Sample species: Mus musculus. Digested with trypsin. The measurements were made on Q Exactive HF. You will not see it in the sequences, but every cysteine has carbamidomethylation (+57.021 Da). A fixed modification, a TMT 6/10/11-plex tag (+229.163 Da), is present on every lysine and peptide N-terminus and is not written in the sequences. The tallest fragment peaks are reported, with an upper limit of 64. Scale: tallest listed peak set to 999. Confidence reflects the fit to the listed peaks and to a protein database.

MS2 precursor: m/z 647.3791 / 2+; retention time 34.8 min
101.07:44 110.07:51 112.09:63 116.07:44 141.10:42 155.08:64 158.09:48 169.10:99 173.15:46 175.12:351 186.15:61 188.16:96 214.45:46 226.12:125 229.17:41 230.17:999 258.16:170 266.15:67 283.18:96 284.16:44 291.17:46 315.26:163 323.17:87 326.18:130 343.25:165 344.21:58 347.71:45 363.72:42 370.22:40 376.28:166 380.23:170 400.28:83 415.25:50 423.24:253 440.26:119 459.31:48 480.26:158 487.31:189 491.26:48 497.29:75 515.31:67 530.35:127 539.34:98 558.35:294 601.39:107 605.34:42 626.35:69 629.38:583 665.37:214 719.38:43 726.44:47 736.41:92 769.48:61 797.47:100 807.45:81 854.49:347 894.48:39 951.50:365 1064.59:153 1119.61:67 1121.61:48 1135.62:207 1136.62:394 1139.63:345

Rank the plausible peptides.
LGSAAPAGPPAR
Estimated probability: 0.99

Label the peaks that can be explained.
immonium R-NH3: 112.09
internal AP-CO: 141.10
internal GP: 155.08
y1-NH3: 158.09
internal AP: 169.10
y1: 175.12
internal PAG: 226.12
tag ion: 230.17
internal PPA: 266.15
a1: 315.26
internal PAGP: 323.17
y3-NH3: 326.18
b1: 343.25
b2: 400.28
y4-NH3: 423.24
y4: 440.26
a3: 459.31
y5-NH3: 480.26
b3: 487.31
internal PAGPPA: 491.26
y5: 497.29
a4: 530.35
b4: 558.35
a5: 601.39
b5: 629.38
y7: 665.37
y8-NH3: 719.38
b6: 726.44
y8: 736.41
a7: 769.48
b7: 797.47
y9: 807.45
b8: 854.49
y10: 894.48
y11: 951.50

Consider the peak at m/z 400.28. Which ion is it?
The peak at m/z 400.28 is the ion b2, which here means the first 2 residues (LG), charge 1+.

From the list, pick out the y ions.
y1, y4, y5, y7, y8, y9, y10 and y11.

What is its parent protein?
Carnosine N-methyltransferase (Carnmt1, Q80UY1), residues 32 to 43.

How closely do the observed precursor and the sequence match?
Error +2.5 ppm vs. calculated m/z 647.3775.